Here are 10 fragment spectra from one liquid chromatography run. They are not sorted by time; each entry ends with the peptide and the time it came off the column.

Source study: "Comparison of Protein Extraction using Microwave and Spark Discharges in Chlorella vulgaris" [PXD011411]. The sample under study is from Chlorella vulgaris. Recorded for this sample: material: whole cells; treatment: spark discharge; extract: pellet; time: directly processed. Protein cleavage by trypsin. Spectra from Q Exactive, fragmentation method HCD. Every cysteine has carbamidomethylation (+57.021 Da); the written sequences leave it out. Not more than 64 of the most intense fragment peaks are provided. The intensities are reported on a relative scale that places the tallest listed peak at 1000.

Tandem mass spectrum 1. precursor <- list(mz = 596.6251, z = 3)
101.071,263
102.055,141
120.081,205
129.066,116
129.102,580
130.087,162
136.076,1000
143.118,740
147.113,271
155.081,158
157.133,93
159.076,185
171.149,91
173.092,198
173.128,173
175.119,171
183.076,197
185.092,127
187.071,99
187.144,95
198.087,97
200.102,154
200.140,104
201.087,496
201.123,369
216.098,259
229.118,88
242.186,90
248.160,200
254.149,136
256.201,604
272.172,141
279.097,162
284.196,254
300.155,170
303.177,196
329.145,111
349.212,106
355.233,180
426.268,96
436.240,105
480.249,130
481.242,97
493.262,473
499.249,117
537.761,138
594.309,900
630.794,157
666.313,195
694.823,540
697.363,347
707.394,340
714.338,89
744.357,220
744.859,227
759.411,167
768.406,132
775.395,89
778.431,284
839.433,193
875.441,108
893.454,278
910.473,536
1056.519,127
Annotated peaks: {"101.071": "immonium Q", "129.102": "y1-H2O", "130.087": "y1-NH3", "136.076": "immonium Y", "147.113": "y1", "173.128": "a2", "201.123": "b2", "248.160": "y2", "300.155": "internal-DAL", "436.240": "y4", "493.262": "y5", "499.249": "b5-H2O", "594.309": "y6", "707.394": "y7", "714.338": "b7-H2O", "778.431": "y8", "875.441": "y9-H2O", "893.454": "y9", "1056.519": "y10"}
Rank 1: LSNTTSQYDALTGSTTK
Probability correct: 99%
Other candidates: none
Recorded at 55.4 min

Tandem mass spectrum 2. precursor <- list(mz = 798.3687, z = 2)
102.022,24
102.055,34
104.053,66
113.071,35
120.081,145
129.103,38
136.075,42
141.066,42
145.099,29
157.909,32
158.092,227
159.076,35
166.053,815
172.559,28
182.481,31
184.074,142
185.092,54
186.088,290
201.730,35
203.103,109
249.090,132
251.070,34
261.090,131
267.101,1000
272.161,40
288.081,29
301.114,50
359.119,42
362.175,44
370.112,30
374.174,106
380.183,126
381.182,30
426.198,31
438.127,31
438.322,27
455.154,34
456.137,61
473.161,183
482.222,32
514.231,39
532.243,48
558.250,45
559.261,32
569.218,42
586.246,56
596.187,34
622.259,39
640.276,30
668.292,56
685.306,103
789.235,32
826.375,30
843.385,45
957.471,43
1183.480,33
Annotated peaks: {"102.055": "immonium E", "104.053": "immonium M", "141.066": "internal-SA-H2O", "158.092": "a2", "159.076": "internal-SA", "166.053": "y1", "186.088": "b2", "203.103": "y2-CH4SO", "249.090": "y2-H2O", "261.090": "internal-ME", "267.101": "y2", "272.161": "internal-SAI", "288.081": "internal-DGD", "301.114": "b3", "359.119": "internal-ADGD", "362.175": "y3-H2O", "374.174": "internal-IME", "380.183": "y3", "455.154": "b5-H2O", "456.137": "b5-NH3", "473.161": "b5", "558.250": "a6", "569.218": "b6-NH3", "586.246": "b6", "622.259": "y5-H2O", "640.276": "y5", "668.292": "b7-NH3", "685.306": "b7", "843.385": "b9"}
Rank 1: NADGDIVSAIMELTM[Oxidation]
Probability correct: 99%
Other candidates: none
Recorded at 192.3 min

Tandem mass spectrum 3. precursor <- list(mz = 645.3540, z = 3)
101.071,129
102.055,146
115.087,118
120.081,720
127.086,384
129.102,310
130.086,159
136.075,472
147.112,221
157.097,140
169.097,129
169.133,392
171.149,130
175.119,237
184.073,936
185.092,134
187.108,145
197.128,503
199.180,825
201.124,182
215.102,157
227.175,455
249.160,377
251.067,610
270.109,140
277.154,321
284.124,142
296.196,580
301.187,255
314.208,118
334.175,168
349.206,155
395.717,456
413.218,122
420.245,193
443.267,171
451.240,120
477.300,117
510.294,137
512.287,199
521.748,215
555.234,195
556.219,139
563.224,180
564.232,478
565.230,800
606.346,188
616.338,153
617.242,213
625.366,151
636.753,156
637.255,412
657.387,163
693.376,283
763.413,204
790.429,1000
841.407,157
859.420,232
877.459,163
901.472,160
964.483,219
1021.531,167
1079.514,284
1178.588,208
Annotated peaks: {"120.081": "immonium F", "129.102": "y1-H2O", "130.086": "y1-NH3", "147.112": "y1", "199.180": "a2", "227.175": "b2", "296.196": "b3-H2O", "314.208": "b3", "349.206": "y3", "395.717": "y8²⁺", "420.245": "y4", "443.267": "b4-H2O", "510.294": "internal-PVVVD", "606.346": "y6", "657.387": "b6", "693.376": "y7", "790.429": "y8", "877.459": "y9", "964.483": "y10", "1079.514": "y11", "1178.588": "y12"}
Rank 1: LLSFPVVVDSSPSSVATTK
Probability correct: 99%
Other candidates: none
Recorded at 109.9 min

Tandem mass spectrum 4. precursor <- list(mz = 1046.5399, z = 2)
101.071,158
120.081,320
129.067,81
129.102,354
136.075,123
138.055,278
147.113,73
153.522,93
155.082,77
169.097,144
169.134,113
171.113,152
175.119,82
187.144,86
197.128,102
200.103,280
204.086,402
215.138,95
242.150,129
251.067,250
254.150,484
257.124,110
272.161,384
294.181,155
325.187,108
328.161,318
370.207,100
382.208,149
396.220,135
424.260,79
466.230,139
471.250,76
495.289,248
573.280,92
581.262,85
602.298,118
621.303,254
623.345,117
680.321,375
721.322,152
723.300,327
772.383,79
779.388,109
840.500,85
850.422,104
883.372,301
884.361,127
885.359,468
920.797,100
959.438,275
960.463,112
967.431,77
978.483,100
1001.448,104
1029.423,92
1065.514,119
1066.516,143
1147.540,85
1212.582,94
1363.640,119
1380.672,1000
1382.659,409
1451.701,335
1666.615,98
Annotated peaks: {"101.071": "immonium Q", "120.081": "immonium F", "129.102": "y1-H2O", "147.113": "y1", "171.113": "b2", "200.103": "internal-GAA", "242.150": "internal-IGA", "254.150": "b3-H2O", "257.124": "internal-GAQ", "272.161": "b3", "294.181": "y2", "328.161": "internal-GAQA", "370.207": "internal-IGAQ", "424.260": "b5-H2O", "466.230": "y4", "495.289": "b6-H2O", "581.262": "y5", "623.345": "b7-H2O", "680.321": "y6", "779.388": "y7", "850.422": "y8", "960.463": "y10-H2O", "978.483": "y10", "1065.514": "y11", "1066.516": "y11 isotope", "1212.582": "y12", "1363.640": "y14-NH3", "1380.672": "y14", "1451.701": "y15"}
Rank 1: VATIGAQAPAFSGAAVVDGDFK
Probability correct: 99%
Other candidates: none
Recorded at 104.9 min

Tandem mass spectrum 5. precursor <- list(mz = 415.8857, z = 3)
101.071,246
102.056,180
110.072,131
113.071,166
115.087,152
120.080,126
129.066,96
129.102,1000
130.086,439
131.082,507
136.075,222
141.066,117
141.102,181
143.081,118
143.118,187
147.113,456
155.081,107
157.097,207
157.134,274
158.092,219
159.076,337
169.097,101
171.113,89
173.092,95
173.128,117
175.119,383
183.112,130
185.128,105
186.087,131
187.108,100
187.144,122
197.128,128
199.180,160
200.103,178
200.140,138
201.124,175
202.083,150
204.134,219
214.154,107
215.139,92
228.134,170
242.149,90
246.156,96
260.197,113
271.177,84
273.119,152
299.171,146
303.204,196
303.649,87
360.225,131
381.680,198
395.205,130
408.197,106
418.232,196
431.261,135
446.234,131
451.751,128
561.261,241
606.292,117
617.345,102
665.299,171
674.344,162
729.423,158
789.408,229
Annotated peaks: {"129.102": "y1-H2O", "130.086": "y1-NH3", "131.082": "a2", "141.066": "b2-H2O", "147.113": "y1", "159.076": "b2", "242.149": "internal-ALG", "273.119": "b3", "299.171": "internal-NAL", "303.204": "y3", "395.205": "y8²⁺", "418.232": "y4", "451.751": "y9²⁺", "789.408": "y8"}
Rank 1: ASNALGDAKDGVK
Probability correct: 99%
Other candidates: none
Recorded at 20.1 min

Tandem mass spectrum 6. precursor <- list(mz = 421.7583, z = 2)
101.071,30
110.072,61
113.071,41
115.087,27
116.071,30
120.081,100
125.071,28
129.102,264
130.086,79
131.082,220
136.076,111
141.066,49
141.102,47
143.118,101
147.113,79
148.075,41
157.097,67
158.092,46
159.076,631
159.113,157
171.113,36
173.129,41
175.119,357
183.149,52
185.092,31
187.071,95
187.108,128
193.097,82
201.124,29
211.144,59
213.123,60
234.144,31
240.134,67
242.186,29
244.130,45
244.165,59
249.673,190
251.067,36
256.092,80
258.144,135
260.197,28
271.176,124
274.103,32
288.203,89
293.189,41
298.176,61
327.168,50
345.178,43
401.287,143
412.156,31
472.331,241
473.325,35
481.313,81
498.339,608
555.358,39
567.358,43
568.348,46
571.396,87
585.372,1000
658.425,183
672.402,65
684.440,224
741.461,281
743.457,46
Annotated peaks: {"129.102": "internal-GV-CO", "131.082": "a2", "141.066": "b2-H2O", "157.097": "internal-GV", "158.092": "y1-NH3", "159.076": "b2", "159.113": "internal-VS-CO", "175.119": "y1", "183.149": "internal-PL-CO", "185.092": "internal-SP", "187.108": "internal-VS", "211.144": "internal-PL", "240.134": "b3-H2O", "244.130": "internal-GVS", "249.673": "y4²⁺", "258.144": "b3", "271.176": "y2-NH3", "288.203": "y2", "293.189": "y5²⁺", "298.176": "internal-SPL", "327.168": "b4-H2O", "345.178": "b4", "401.287": "y3", "481.313": "y4-NH3", "498.339": "y4", "567.358": "y5-H2O", "568.348": "y5-NH3", "585.372": "y5", "684.440": "y6", "741.461": "y7"}
Rank 1: TGVSPLLR
Probability correct: 99%
Other candidates: none
Recorded at 50.1 min

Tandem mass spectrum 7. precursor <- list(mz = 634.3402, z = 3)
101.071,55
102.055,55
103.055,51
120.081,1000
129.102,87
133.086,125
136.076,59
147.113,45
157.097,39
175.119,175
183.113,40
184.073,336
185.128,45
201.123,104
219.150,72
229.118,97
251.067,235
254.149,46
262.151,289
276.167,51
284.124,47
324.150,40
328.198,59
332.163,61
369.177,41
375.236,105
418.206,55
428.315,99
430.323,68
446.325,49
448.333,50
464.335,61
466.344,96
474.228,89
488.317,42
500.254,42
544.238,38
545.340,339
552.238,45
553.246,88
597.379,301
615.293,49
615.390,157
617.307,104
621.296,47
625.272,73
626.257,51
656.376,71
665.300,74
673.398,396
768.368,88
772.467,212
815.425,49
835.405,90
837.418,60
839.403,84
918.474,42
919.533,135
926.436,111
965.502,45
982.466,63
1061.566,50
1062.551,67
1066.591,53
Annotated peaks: {"101.071": "immonium Q", "120.081": "immonium F", "175.119": "y1", "183.113": "internal-VT-H2O", "185.128": "b2", "201.123": "internal-VT", "276.167": "y2", "328.198": "y6-H2O²⁺", "332.163": "b3", "375.236": "y3", "488.317": "y4", "500.254": "b5-H2O", "545.340": "y5", "656.376": "y6-NH3", "665.300": "b6", "673.398": "y6", "772.467": "y7", "835.405": "b8", "918.474": "b9-CH4SO", "919.533": "y8", "982.466": "b9"}
Rank 1: LAM[Oxidation]VSM[Oxidation]LGFFVQGIVTR
Probability correct: 99%
Other candidates: none
Recorded at 140.9 min

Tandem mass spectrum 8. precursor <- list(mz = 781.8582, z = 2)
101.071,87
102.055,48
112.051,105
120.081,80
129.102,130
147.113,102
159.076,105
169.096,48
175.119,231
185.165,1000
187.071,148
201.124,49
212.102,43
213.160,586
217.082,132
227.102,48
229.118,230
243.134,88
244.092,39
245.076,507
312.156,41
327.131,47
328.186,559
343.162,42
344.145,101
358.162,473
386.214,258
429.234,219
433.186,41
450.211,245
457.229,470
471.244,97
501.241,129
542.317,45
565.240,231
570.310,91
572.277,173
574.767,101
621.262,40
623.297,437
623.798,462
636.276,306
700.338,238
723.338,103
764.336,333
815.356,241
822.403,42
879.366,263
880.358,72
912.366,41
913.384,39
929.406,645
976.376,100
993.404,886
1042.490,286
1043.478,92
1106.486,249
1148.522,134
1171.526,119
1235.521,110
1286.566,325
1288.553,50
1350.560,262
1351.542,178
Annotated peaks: {"101.071": "immonium Q", "102.055": "immonium E", "159.076": "internal-AD-CO", "175.119": "y1", "185.165": "a2", "187.071": "internal-AD", "201.124": "internal-LD-CO", "213.160": "b2", "217.082": "internal-DE-CO", "229.118": "internal-LD", "243.134": "internal-EI", "244.092": "internal-DQ", "245.076": "internal-DE", "328.186": "b3", "343.162": "internal-IND", "358.162": "internal-LDE", "386.214": "y3-CH4SO", "429.234": "a4", "433.186": "y3-NH3", "450.211": "y3", "457.229": "b4", "471.244": "internal-LDEI", "501.241": "y4-CH4SO", "542.317": "a5", "565.240": "y4", "570.310": "b5", "572.277": "y5-CH4SO", "636.276": "y5", "700.338": "y6-CH4SO", "764.336": "y6", "879.366": "y7", "929.406": "y8-CH4SO", "976.376": "y8-NH3", "993.404": "y8", "1042.490": "y9-CH4SO", "1106.486": "y9", "1171.526": "y10-CH4SO", "1235.521": "y10", "1286.566": "y11-CH4SO", "1350.560": "y11"}
Rank 1: VLDEINDQADQM[Oxidation]R
Probability correct: 99%
Other candidates: none
Recorded at 56.4 min

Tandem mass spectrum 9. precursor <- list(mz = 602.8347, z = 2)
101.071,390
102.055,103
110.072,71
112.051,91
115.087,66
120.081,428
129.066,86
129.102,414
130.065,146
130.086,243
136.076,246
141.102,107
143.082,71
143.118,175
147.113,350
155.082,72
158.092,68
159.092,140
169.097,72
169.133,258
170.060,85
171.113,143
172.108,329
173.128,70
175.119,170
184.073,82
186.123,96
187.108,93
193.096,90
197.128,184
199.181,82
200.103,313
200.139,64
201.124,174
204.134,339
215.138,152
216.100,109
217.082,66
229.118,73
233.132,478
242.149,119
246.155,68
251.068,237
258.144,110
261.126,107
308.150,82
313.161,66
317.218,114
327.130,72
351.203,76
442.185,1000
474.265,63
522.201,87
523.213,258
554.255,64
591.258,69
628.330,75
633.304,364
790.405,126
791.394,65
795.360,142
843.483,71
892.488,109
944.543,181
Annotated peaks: {"101.071": "immonium Q", "129.102": "y1-H2O", "130.086": "y1-NH3", "147.113": "y1", "186.123": "y2-H2O", "187.108": "y2-NH3", "197.128": "b2-CH4SO", "204.134": "y2", "233.132": "a2", "261.126": "b2", "317.218": "y3", "944.543": "y9"}
Rank 1: M[Oxidation]ITGDQLLIGK
Probability correct: 99%
Other candidates: none
Recorded at 72.0 min

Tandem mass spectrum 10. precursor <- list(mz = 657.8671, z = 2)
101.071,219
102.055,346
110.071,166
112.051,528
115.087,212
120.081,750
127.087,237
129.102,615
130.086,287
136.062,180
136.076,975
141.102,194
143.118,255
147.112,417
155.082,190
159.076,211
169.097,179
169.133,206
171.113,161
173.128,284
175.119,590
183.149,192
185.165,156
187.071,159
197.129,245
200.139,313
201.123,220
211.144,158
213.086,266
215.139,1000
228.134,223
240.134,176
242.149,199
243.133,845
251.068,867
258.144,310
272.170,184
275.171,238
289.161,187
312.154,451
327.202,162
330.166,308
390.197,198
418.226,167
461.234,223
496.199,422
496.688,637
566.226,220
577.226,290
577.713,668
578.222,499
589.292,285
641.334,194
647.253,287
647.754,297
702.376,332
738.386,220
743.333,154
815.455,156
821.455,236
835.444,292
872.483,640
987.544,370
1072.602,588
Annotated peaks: {"101.071": "immonium Q", "102.055": "immonium E", "129.102": "y1-H2O", "130.086": "y1-NH3", "147.112": "y1", "215.139": "a2", "243.133": "b2", "258.144": "y2-NH3", "275.171": "y2", "312.154": "b3-H2O", "330.166": "b3", "390.197": "y3", "461.234": "y4", "589.292": "y5", "702.376": "y6", "815.455": "y7", "872.483": "y8", "1072.602": "y10"}
Rank 1: IESLGLLQADQK
Probability correct: 99%
Other candidates: none
Recorded at 81.4 min